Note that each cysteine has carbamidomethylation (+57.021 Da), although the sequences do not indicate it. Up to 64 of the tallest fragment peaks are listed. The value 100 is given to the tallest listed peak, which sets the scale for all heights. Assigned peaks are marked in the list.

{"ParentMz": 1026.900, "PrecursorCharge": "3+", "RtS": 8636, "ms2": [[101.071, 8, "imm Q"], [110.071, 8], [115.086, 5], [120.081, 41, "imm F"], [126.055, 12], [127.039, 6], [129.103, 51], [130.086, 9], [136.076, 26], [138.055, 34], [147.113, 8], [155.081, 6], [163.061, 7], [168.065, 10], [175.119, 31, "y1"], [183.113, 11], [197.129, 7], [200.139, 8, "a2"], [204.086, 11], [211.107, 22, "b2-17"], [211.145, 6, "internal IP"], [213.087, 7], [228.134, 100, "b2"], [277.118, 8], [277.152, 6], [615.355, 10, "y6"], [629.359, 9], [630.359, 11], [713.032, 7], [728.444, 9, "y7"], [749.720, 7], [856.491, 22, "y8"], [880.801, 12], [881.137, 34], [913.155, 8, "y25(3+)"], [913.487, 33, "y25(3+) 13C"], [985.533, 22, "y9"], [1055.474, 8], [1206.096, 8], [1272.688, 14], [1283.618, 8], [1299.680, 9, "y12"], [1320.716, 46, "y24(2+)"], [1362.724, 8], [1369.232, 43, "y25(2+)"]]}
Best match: INIPPPSVNRTEIVFTGEKEQLAQAVAR with an M+1 precursor
Chance of being right: 0.90
Molecular formula: C136H225N39O42
Monoisotopic mass: 3076.6669 Da
Share of listed intensity explained: 54%
Backbone bonds with an ion: 9 of 27
From protein: Vigilin (HDLBP, Q00341)
Residues: 256-283
Neutral mass: 3077.678 Da (M+1 peak)
Order not fixed by the main ion series: I1-N2, P5-T16, G17-K19, A23-A27

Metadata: Biological source: Homo sapiens. Experimental condition: material: primary fibroblasts; treatment: interleukin 1-beta; extract: cytoplasmic fraction; method: Q Exactive, data-dependent, label-free. Proteins were cut into peptides with trypsin. The technique used to fragment the peptides was HCD.